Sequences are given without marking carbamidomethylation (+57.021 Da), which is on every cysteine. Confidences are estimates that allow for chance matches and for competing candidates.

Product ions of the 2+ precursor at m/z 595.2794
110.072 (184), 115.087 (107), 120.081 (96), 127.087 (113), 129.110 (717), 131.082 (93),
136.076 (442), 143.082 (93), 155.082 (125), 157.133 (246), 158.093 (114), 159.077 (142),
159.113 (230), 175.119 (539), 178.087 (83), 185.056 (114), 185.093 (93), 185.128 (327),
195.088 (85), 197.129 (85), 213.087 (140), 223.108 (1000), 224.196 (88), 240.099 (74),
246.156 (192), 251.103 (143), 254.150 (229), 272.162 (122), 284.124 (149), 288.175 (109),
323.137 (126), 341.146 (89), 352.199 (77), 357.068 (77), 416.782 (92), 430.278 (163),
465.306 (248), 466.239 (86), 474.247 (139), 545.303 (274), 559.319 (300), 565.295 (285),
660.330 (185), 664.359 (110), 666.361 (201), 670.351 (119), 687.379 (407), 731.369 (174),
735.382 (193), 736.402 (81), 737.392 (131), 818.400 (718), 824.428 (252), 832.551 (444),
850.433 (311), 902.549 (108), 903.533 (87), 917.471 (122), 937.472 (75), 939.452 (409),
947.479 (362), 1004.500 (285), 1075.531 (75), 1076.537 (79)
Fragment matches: imm Y at 136.076, y1-NH3 at 158.093, y1 at 175.119, a2 at 223.108, b2 at 251.103, internal ASI-H2O at 254.150, internal ASI at 272.162, y3 at 466.239, y5 at 666.361, y6 at 737.392, y7 at 824.428, y8 at 939.452
Candidates:
* SYDSASIQYR 99%
Modifications: none | Formula: C51H76N14O19 | Mass error: +2.6 ppm | Matched intensity: 28% | Bonds covered: 6 of 9 | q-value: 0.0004 | Taxon: Homo sapiens | Neutral mass: 1188.544 Da | Order not shown by the fragments: S1-Y2, S6-I7, Q8-Y9

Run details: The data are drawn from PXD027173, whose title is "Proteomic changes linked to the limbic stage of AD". Species sampled: Homo sapiens. Sample conditions: material: brain tissue, entorhinal cortex; clinical group: Alzheimer's disease (Braak stage III-IV); extract: NAS-d3 chemical acetylation, unenriched peptides (global proteome and acetylome). Protease used: trypsin. Instrument used: Q Exactive HF. Fragmentation used: HCD.